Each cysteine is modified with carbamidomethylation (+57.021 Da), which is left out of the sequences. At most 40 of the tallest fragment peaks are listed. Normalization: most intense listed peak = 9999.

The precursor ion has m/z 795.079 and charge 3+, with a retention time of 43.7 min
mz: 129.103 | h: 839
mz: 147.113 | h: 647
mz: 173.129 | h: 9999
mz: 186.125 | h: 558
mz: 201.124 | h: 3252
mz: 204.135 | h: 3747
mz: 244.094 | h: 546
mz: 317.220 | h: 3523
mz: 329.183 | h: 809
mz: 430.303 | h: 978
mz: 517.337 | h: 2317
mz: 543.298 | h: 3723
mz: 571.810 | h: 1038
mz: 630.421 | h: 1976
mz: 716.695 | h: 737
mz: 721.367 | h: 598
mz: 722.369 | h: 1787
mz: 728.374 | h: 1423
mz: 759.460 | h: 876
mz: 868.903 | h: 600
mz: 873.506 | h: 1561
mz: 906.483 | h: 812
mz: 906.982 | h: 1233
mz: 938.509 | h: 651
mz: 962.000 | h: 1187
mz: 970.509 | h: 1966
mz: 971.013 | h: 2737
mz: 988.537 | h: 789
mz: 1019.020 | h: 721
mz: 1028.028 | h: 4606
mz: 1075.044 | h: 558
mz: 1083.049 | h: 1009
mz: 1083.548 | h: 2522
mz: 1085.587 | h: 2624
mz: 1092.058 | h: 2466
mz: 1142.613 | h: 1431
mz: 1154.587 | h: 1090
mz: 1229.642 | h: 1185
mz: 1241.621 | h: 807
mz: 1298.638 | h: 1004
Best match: SLQN(+0.98)QRPLSESGPDNELSILGK [moderate] or SLQNQ(+0.98)RPLSESGPDNELSILGK [very low]
The doubt is over which residue is modified.
From protein: E3 ubiquitin-protein ligase RNF135 (RNF135, Q8IUD6)
Species: Homo sapiens
Fragment matches, taking the likeliest candidate:
- 147.113: y1
- 204.135: y2
- 317.220: y3
- 430.303: y4
- 517.337: y5
- 630.421: y6
- 759.460: y7
- 873.506: y8
- 988.537: y9
- 1085.587: y10
- 543.298: y10++
- 1142.613: y11
- 571.810: y11++
- 1229.642: y12
- 906.483: y17++
- 970.509: y18++
- 1028.028: y19++
- 1092.058: y20++
- 201.124: b2
- 329.183: b3
- 728.374: b6
- 938.509: b8
- 1154.587: b10
- 1241.621: b11
- 1298.638: b12
- 129.103: y1-H2O
- 186.125: y2-H2O
- 962.000: y18-NH3++
- 1019.020: y19-H2O++
- 1083.049: y20-H2O++
- 1083.548: y20-NH3++
- 173.129: a2
- 244.094: int(QN(+0.98))
- 906.982: y17++ isotope
- 971.013: y18++ isotope

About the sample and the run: The sample was sourced from Homo sapiens. The protease here was trypsin. Method used for fragmentation: HCD.